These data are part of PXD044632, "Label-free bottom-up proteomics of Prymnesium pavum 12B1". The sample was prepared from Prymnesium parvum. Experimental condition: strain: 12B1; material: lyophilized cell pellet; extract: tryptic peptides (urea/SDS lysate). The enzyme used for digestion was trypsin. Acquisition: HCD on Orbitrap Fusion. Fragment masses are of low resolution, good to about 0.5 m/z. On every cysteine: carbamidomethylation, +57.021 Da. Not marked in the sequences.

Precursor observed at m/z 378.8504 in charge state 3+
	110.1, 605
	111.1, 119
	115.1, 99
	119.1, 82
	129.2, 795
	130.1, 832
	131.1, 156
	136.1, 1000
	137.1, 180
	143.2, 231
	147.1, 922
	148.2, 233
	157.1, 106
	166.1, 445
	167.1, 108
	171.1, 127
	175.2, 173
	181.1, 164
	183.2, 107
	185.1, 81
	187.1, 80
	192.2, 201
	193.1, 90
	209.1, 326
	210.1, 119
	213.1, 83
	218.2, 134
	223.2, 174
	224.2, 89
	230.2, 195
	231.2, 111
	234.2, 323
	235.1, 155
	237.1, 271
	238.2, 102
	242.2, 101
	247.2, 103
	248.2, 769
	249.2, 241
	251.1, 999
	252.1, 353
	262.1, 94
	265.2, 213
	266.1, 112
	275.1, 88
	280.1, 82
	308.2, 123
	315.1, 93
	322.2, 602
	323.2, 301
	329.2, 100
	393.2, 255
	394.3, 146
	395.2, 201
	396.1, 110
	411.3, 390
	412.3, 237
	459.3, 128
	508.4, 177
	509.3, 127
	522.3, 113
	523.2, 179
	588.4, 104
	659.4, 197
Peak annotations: 147.1 y1 +K, 248.2 y2 +T, 411.3 y3 +Y, 251.1 b2 +IH, 322.2 b3 +A, 393.2 b4 +A, 508.4 b5 +D, 129.2 y1-18, 230.2 y2-18, 522.3 y4-18, 223.2 a2, 110.1 immonium H, 136.1 immonium Y
Interpretation: IHAADSEYTK, 0.99
PTMs: none
Chemical formula: C49H75N13O18
Monoisotopic mass: 1133.5353 Da
Error: -5.2 ppm
Intensity explained: 44%
Bonds covered: 7 of 9
Protein: GS catalytic domain-containing protein (AB1Y20_014018, A0AB34II45)
Protein positions: 645-654
Order not fixed by the main ion series: I1-H2, S6-E7